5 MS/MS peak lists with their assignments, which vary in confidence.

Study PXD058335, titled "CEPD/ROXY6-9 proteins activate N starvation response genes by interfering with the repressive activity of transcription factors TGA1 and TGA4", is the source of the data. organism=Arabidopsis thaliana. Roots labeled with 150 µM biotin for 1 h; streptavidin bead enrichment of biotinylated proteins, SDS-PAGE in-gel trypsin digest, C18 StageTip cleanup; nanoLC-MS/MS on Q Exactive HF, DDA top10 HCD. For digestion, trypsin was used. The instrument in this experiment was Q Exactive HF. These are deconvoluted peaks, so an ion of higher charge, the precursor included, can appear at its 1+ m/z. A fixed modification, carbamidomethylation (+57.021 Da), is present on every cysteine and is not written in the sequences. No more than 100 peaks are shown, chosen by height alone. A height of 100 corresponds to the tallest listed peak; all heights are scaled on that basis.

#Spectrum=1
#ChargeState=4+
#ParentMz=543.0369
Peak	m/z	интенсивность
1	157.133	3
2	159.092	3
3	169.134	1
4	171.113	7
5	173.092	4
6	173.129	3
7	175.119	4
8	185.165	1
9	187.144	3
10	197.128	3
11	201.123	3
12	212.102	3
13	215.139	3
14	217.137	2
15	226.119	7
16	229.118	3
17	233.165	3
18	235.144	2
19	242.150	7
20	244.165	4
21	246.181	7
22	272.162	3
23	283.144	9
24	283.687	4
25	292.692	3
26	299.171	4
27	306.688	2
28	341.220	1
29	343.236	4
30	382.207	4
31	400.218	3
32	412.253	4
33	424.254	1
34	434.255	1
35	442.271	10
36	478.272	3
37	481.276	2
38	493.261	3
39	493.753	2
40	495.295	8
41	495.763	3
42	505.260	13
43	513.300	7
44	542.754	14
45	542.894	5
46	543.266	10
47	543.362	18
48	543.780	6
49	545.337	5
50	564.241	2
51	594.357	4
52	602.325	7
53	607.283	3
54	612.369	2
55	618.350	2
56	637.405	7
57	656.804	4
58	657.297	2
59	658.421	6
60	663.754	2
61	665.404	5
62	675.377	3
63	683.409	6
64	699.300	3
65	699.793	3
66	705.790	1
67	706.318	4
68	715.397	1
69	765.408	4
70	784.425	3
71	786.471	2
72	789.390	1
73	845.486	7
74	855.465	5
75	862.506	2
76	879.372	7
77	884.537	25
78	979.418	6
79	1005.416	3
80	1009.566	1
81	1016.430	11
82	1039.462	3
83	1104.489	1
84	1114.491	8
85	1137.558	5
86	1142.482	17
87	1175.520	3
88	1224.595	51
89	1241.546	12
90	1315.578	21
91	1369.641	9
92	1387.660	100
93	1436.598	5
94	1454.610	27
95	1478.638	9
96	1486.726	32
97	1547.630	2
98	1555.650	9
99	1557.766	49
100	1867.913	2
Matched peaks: 246.18: y2 +VK, 1137.56: y10, 1224.60: y11 +S, 1387.66: y12 +Y, 1486.73: y13 +V, 1557.77: y14 +A, 171.11: b2 +LG, 412.25: b4 +IQ, 513.30: b5 +T, 612.37: b6 +V, 683.41: b7 +A, 1369.64: y12-H2O, 1867.91: y17-H2O, 495.30: b5-H2O, 594.36: b6-H2O, 665.40: b7-H2O, 173.13: TV-CO internal, 201.12: TV internal, 242.15: IQ internal, 272.16: TVA internal, 299.17: GIQ internal, 400.22: GIQT internal
ID: LGIQTVAVYSD(-h2o)ADRDSLHVK, 10%; alternatively LGIQTVAVYSDAD(-h2o)RDSLHVK, 10%; alternatively LGIQTVAVYSDADRD(-h2o)SLHVK, 10%
Too few site-determining ions to place the modification firmly.

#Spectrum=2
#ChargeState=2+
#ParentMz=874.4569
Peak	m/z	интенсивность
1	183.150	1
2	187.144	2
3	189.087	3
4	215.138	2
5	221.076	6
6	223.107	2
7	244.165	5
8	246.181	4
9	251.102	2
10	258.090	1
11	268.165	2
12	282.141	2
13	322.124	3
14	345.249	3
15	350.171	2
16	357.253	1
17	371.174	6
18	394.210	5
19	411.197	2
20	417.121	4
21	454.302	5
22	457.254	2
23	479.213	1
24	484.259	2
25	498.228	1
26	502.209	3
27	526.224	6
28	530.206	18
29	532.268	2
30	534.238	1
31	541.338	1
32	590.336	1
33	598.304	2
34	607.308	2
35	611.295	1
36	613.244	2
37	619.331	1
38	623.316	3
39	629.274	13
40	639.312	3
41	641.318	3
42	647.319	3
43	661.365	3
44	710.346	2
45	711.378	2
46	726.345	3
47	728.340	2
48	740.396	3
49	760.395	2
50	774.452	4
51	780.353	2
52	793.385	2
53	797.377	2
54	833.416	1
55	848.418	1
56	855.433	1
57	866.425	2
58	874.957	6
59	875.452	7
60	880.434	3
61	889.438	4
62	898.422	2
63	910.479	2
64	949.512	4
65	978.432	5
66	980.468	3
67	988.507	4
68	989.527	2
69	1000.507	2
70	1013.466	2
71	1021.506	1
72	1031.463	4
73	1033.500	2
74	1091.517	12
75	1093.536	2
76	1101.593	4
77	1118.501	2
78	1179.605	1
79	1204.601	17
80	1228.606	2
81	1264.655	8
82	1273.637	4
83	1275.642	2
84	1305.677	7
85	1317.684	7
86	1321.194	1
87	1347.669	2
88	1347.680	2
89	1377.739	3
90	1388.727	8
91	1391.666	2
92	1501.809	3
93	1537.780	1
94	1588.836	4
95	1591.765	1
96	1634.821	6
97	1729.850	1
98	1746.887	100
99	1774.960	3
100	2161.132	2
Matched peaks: 244.17: y2 +PK, 357.25: y3 +L, 889.44: y9, 988.51: y10 +V, 1101.59: y11 +L, 1264.66: y12 +Y, 1377.74: y13 +I, 1537.78: y14 +C, 1634.82: y15 +P, 371.17: b3 +LPC, 484.26: b4 +I, 647.32: b5 +Y, 1228.61: b12, 1391.67: b13 +Y, 183.15: a2
ID: LPCIYLVD(-h2o)SGGAYLPK, 30%

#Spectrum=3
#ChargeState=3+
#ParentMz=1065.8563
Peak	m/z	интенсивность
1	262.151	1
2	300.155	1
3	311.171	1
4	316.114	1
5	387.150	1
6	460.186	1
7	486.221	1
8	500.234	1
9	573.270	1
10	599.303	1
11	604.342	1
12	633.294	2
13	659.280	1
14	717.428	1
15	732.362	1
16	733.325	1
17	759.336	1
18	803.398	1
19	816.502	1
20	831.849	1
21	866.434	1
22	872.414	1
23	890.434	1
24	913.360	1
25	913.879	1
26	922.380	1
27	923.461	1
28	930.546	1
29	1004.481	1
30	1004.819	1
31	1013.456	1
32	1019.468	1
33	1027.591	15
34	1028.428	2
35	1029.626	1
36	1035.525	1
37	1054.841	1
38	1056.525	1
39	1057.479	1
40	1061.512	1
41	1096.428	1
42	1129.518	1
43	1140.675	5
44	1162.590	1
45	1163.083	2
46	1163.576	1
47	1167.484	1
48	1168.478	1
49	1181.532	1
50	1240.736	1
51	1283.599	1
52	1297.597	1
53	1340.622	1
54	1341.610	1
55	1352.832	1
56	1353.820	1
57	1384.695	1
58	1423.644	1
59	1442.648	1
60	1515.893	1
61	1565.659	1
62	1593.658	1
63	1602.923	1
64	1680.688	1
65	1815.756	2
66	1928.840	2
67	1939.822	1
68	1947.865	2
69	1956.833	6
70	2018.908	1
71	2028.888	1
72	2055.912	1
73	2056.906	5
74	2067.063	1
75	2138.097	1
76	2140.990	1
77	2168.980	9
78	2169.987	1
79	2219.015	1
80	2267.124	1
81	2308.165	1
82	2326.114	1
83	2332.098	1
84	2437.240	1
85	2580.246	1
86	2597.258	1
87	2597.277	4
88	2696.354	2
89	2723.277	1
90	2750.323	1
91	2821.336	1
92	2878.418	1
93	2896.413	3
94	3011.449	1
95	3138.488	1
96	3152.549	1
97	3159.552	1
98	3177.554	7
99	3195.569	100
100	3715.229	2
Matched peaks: 262.15: y2 +SR, 604.34: y6, 717.43: y7 +L, 816.50: y8 +V, 930.55: y9 +N, 1027.59: y10 +P, 1140.68: y11 +I, 1352.83: y13 +LV, 1515.89: y14 +Y, 1602.92: y15 +S, 2267.12: y21, 1162.59: y22^2 +G, 2437.24: y23 +I, 2597.28: y24 +C, 2696.35: y25 +V, 2896.41: y27 +EA, 3011.45: y28 +D, 300.16: b3 +LAD, 500.23: b5 +EA, 599.30: b6 +V, 759.34: b7 +C, 872.41: b8 +I, 1096.43: b10 +GE(ca), 1593.66: b15, 1680.69: b16 +S, 1956.83: b18 +YL, 2055.91: b19 +V, 2168.98: b20 +I, 2750.32: b26, 2821.34: b27 +A, 2580.25: y24-NH3, 2878.42: y27-H2O, 1939.82: b18-NH3, 1565.66: a15, 1928.84: a18, 2140.99: a20, 3195.57: prec, 311.17: PNV internal, 316.11: ADE internal, 387.15: ADEA internal, 460.19: EAVC internal, 1163.08: y22^2 isotope, 1163.58: y22^2 2nd isotope, 2169.99: b20 isotope
ID: LADEAVCIGEAPSNQSYLVIPNVLSAAISR with a calcium ion in place of two protons (+37.947 Da); the site is not settled, 40%

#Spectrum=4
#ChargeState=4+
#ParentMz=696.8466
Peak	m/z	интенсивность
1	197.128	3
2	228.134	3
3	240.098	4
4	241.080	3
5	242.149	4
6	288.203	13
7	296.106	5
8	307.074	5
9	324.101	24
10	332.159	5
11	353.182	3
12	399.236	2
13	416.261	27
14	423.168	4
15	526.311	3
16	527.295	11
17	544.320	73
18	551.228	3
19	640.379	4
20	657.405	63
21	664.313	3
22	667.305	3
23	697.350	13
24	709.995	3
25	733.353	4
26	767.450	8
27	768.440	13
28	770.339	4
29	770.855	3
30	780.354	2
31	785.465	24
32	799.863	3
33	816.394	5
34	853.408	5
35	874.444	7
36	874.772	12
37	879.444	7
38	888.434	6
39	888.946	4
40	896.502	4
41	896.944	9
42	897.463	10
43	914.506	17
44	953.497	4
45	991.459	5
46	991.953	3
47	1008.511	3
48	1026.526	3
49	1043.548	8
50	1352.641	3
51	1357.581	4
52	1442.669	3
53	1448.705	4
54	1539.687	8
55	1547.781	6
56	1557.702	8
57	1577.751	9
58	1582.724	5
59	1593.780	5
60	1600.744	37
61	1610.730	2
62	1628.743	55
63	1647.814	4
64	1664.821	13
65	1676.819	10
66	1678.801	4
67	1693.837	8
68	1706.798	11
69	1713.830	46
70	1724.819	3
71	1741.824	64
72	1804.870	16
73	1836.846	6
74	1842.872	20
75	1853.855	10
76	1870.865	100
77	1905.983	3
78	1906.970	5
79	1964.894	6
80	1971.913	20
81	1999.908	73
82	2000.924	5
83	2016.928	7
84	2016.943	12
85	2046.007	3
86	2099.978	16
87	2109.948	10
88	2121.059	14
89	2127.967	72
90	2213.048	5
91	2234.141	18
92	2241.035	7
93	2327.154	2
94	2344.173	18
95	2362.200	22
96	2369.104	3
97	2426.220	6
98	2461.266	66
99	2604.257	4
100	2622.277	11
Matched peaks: no assignments
ID: unassigned

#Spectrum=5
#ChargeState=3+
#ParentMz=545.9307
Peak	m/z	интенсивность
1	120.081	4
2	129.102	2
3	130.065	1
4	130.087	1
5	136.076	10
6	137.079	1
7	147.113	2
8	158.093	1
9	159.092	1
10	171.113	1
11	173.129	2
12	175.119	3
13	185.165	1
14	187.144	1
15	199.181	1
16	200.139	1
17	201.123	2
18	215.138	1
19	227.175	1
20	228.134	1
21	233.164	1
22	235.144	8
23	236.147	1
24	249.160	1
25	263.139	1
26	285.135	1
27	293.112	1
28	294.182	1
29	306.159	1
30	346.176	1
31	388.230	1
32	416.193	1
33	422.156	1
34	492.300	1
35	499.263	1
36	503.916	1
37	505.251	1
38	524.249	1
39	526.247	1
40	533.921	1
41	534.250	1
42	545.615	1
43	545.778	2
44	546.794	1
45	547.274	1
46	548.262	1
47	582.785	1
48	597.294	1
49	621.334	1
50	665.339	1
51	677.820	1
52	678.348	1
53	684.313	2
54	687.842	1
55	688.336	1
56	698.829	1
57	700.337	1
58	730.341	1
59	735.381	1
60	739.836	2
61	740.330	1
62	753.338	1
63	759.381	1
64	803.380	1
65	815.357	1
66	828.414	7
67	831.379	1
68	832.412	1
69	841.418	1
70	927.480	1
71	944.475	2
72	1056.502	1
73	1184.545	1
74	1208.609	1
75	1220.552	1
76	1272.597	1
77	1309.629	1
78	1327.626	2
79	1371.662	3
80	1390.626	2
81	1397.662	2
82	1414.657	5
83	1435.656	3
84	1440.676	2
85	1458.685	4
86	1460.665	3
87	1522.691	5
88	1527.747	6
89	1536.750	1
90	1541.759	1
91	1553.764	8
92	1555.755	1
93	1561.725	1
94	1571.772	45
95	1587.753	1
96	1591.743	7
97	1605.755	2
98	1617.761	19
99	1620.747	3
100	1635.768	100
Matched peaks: no assignments
ID: not identified